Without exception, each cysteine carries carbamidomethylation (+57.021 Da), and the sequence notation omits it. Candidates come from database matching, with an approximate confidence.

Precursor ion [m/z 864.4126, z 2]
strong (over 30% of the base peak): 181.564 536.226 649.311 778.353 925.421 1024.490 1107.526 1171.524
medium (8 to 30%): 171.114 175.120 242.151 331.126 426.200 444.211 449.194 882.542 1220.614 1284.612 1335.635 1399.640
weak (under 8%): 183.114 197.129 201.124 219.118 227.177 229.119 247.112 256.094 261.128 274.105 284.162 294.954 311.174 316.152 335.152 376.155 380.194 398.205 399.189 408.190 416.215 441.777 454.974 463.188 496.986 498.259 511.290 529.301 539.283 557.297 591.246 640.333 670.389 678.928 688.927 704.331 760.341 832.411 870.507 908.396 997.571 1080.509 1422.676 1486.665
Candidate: LGASDIM(ox)VFEISNCR
Estimated confidence: very strong
Mods: oxidation on M7 | Formula: C72H118N20O25S2 | Monoisotopic mass: 1726.8018 Da | Precursor error: +5.1 ppm | Explained intensity: 82% | Backbone bonds with an ion: 13 of 14 | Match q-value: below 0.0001 | Protein: ATP phosphoribosyltransferase (HIS1, P00498) | Protein's organism: Saccharomyces cerevisiae | Measured neutral mass: 1726.811 Da
Explained peaks: y7 (925.42), y9-CH4SO (1107.53), y8 (1024.49), y6 (778.35), y9 (1171.52), y4 (536.23), y5 (649.31), b5 (444.21), y10-CH4SO (1220.61), b2 (171.11), b5-H2O (426.20), y11-CH4SO (1335.64), y1 (175.12), b3 (242.15), y10 (1284.61), y11 (1399.64), internal GASD (331.13), y3 (449.19), internal SDIM(ox) (463.19), y12-CH4SO (1422.68), b7-CH4SO (640.33), b6 (557.30), a6 (529.30), internal SDI (316.15), internal IM(ox) (261.13), a5 (416.22), y2 (335.15), internal ASD-H2O (256.09), b4-H2O (311.17), internal IS (201.12), internal ASD (274.11), internal DIM(ox) (376.16), precursor-CH4SO(2+) (832.41), internal M(ox)V (247.11), internal M(ox)V-CO (219.12), b7 (704.33), internal DI (229.12), b6-H2O (539.28), y6-H2O (760.34), y12 (1486.67), y7-NH3 (908.40), internal IS-H2O (183.11)

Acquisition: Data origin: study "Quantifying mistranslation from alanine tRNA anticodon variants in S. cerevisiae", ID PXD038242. Species sampled: Saccharomyces cerevisiae. Conditions of this sample: material: cells; medium: medium lacking leucine and uracil. Peptides were generated by digestion with trypsin. Setup: Orbitrap Eclipse, HCD.